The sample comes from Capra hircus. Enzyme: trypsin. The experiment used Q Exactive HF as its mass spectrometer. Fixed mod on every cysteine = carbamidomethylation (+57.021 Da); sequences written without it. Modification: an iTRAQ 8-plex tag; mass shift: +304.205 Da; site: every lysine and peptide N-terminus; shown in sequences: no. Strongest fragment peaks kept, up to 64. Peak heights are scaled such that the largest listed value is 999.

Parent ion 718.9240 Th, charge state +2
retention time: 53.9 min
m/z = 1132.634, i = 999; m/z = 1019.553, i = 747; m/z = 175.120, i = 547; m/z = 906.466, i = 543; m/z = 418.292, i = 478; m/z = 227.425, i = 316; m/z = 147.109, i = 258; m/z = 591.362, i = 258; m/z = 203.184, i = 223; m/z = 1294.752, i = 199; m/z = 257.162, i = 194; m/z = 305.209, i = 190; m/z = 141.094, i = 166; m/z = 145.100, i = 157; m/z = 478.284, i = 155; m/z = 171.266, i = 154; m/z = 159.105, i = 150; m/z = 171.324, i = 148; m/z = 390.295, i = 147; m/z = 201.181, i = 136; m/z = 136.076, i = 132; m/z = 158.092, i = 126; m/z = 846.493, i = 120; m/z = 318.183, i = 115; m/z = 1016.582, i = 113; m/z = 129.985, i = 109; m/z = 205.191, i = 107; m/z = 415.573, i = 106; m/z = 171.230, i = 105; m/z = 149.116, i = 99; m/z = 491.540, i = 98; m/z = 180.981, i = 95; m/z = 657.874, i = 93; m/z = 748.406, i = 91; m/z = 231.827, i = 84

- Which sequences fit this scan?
  ILGEELGFVR
Estimated probability: 99%

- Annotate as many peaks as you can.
  158.092  y1-17
175.120  y1
257.162  y2-17
318.183  internal LGF
390.295  a1
418.292  b1
478.284  y4
591.362  y5
846.493  b5
906.466  y8
1016.582  b7
1019.553  y9